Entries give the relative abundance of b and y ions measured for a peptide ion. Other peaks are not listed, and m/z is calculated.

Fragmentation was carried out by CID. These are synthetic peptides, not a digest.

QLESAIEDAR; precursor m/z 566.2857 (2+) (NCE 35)
490.226[1.000] = y4
603.310[0.833] = y5
761.379[0.347] = y7
890.421[0.309] = y8
246.156[0.259] = y2
361.183[0.259] = y3
674.347[0.251] = y6
886.415[0.144] = b8
242.150[0.092] = b2
529.262[0.078] = b5
371.193[0.073] = b3
445.714[0.069] = y8^2
642.346[0.069] = b6
175.119[0.038] = y1
502.256[0.029] = y9^2
771.388[0.029] = b7
458.225[0.026] = b4
381.193[0.021] = y7^2
1003.505[0.016] = y9
957.452[0.014] = b9
302.158[0.006] = y5^2

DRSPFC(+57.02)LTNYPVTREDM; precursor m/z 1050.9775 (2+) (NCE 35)
993.464[1.000] = y16^2
976.452[0.553] = b16^2
977.451[0.350] = b8
918.939[0.289] = b15^2
847.398[0.074] = y7
1254.557[0.057] = b10
1010.461[0.053] = y8
854.417[0.046] = b14^2
1225.552[0.035] = y10
1742.788[0.032] = y14
1091.494[0.031] = b9
651.277[0.028] = y5
1450.678[0.024] = b12
1124.504[0.024] = y9
1338.636[0.022] = y11
1829.820[0.021] = y15
876.403[0.015] = b7
915.413[0.014] = y15^2
763.319[0.013] = b6
550.229[0.012] = y4
871.897[0.011] = y14^2
823.371[0.011] = y13^2
603.289[0.011] = b5
1498.667[0.010] = y12
359.167[0.009] = b3
750.345[0.008] = y6
456.220[0.007] = b4
1551.726[0.007] = b13
1645.735[0.006] = y13
776.367[0.006] = b13^2
1351.610[0.005] = b11
546.251[0.005] = b9^2
394.128[0.004] = y3
613.280[0.004] = y10^2
676.309[0.003] = b11^2
489.229[0.003] = b8^2
1707.827[0.002] = b14

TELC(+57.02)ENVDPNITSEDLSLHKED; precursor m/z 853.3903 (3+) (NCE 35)
799.389[1.000] = y14^2
963.458[0.776] = y17^2
906.437[0.442] = y16^2
1027.979[0.392] = y18^2
841.441[0.144] = y7
961.393[0.108] = b8
637.299[0.090] = y11^2
344.182[0.085] = b3
747.298[0.082] = b6
1273.591[0.082] = y11
633.255[0.078] = b5
504.212[0.067] = b4
856.902[0.066] = y15^2
728.357[0.058] = y6
1084.494[0.057] = b19^2
1597.770[0.057] = y14
1172.489[0.053] = b10
1172.543[0.053] = y10
391.182[0.050] = y3
528.241[0.043] = y4
641.325[0.033] = y5
1085.511[0.032] = y9
750.862[0.032] = y13^2
956.468[0.029] = y8
693.841[0.028] = y12^2
846.366[0.024] = b7
1285.573[0.024] = b11
586.775[0.022] = y10^2
421.224[0.022] = y7^2
543.259[0.021] = y9^2
1386.621[0.014] = b12
1386.675[0.014] = y12
1717.722[0.011] = b15
1229.058[0.010] = y21^2
1058.446[0.009] = b9
263.087[0.005] = y2
1712.797[0.005] = y15
1473.653[0.003] = b13
321.166[0.002] = y5^2
1811.866[0.001] = y16